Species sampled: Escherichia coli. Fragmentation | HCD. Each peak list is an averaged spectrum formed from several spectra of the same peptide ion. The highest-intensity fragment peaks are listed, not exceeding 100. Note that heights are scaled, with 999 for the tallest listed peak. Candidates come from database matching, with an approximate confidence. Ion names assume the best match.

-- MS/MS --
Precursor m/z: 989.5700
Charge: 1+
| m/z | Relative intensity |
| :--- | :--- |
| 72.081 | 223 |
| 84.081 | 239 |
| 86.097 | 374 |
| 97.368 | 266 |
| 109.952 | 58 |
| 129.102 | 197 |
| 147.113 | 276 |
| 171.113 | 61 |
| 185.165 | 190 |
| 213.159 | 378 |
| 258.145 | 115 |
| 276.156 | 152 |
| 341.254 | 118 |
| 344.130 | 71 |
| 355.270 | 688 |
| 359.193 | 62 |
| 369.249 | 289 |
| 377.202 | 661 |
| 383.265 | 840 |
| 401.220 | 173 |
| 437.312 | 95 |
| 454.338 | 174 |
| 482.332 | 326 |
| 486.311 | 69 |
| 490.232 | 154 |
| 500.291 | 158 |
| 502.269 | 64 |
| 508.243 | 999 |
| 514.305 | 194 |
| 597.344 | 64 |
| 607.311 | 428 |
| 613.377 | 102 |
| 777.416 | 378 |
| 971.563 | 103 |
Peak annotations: 147.113 y1 +K; 276.156 y2 +E; 377.202 y3 +T; 508.243 y4 +M; 607.311 y5 +V; 777.416 y7 +GL; 213.159 b2 +LV; 383.265 b4 +GL; 482.332 b5 +V; 613.377 b6 +M; 129.102 y1-H2O; 258.145 y2-H2O; 359.193 y3-H2O; 490.232 y4-H2O; 185.165 a2; 355.270 a4; 454.338 a5; 971.563 prec-H2O; 171.113 internal GL; 369.249 internal VGLV; 401.220 internal GLVM; 72.081 immonium V; 84.081 immonium K-NH3; 86.097 immonium L/I
Best match: LVGLVMTEK, 99%
Modified residues: none
Calculated mass: 988.5627 Da
Share of listed intensity explained: 87%
Protein: Aminomethyltransferase (gcvT, P27248)
Protein positions: 281-289
Order not shown by the fragments: L1-V2, G3-L4